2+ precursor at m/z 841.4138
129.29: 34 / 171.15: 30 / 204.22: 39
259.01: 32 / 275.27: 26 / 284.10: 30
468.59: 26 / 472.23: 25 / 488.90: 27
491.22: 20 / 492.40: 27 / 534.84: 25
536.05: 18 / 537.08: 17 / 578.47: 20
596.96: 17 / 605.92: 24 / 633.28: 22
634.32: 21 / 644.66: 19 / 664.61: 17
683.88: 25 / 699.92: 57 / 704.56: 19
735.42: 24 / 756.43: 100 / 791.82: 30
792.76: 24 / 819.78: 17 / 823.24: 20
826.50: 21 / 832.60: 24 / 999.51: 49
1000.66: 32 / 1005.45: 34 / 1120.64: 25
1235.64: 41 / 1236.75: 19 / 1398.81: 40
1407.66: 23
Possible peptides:
- VAIYDDNRPFSEAGK, 99%
Formula: C74H112N20O25 | Calculated mass: 1680.8107 Da | Error: +1.4 ppm | Explained intensity: 51% | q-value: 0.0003 | Observed mass: 1680.813 Da | Residues whose order the peaks leave open: N7-R8, P9-F10, S11-E12, G14-K15
Annotated peaks: 129.29 (y1-H2O+ or y3-H2O++) | 171.15 (b2+) | 204.22 (y2+) | 275.27 (y3+) | 491.22 (y5+) | 699.92 (y12++) | 704.56 (b12++) | 735.42 (y7+) | 756.43 (y13++) | 791.82 (y14++) | 832.60 (p-H2O++) | 1005.45 (y9+) | 1120.64 (y10+) | 1235.64 (y11+) | 1236.75 (y11+ M+1) | 1398.81 (y12+) | 1407.66 (b12+)

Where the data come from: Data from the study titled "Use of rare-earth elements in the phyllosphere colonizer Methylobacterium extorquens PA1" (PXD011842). The sample comes from Methylorubrum extorquens PA1. Sample details: strain: PA1; material: bacterial cells. The peptides result from digestion with trypsin. For these measurements the instrument was Orbitrap Fusion and fragmentation was done by HCD. MS2 resolution: low (0.5 m/z tolerance).